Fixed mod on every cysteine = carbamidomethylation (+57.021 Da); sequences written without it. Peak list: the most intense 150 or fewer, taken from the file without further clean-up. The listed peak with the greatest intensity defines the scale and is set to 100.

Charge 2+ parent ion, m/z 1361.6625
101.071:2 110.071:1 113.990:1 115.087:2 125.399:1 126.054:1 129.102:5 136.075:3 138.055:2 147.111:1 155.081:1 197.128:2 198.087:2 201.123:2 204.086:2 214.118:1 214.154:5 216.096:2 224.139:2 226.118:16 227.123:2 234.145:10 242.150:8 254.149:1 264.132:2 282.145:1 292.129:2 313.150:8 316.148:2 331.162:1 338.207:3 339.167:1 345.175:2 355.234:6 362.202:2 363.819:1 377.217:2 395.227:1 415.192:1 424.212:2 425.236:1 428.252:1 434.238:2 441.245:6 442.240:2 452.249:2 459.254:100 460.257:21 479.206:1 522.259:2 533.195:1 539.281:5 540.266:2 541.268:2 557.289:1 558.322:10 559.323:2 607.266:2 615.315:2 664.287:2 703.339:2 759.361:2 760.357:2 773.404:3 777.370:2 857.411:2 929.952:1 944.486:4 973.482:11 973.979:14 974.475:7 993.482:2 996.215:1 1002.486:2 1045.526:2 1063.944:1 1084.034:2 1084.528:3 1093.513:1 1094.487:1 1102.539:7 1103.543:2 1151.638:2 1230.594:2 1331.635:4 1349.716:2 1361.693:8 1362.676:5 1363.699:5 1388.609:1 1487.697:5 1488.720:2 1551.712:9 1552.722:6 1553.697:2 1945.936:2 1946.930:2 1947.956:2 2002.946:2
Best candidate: QLLSDYGPPSLGYTQGTGNSQVPQSK (confidence 99%)
Mods: none
Formula: C118H184N32O42
Calculated monoisotopic mass: 2721.3246 Da
Mass error: -5.2 ppm
Matched intensity: 79%
Bonds covered: 17 of 25
Neutral mass: 2721.310 Da
Order not shown by the fragments: Q1-L2, S4-D5, P8-L11, G12-Y13, G18-N19, S20-Q21
Ion assignments:
459.254  y4
460.257  y4 isotope
226.118  int. PQ
973.979  y19++ isotope
973.482  y19++
234.145  y2
558.322  y5
1551.712  y15
313.150  int. PQS
242.150  b2
974.475  y19++ 2nd isotope
1102.539  y11
441.245  y4-H2O
355.234  b3
1552.722  y15 isotope
214.154  a2
539.281  b5-H2O
129.102  y1-H2O
1331.635  y13
944.486  y9
338.207  b3-NH3
136.075  immonium Y
773.404  y7
1045.526  y10
759.361  b7-H2O
559.323  y5 isotope
345.175  y3-NH3
197.128  int. VP
703.339  b6-NH3
540.266  b5-NH3
264.132  int. PPS-H2O
1103.543  y11 isotope
857.411  b8-NH3
2002.946  y20
1946.930  y19 isotope
224.139  b2-H2O
316.148  int. LSD
993.482  y20-NH3++
452.249  int. PPSLG
201.123  int. LS
777.370  b7
1230.594  y12
1945.936  y19
362.202  y3
101.071  a1
541.268  b5-NH3 isotope
227.123  int. PQ isotope
216.096  int. SQ
198.087  int. SQ-H2O
282.145  int. PPS
155.081  int. GP
415.192  int. YGPP
557.289  b5
425.236  b4-NH3
395.227  int. PPSL
339.167  int. GPPS
147.111  y1

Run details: This sample is of Homo sapiens origin. Sample conditions: run type: fraction series; strain: HCCLM3; material: cells; health: hepatocellular carcinoma; method: Q Exactive, data-dependent LC-MS/MS. Peptide fragmentation: HCD.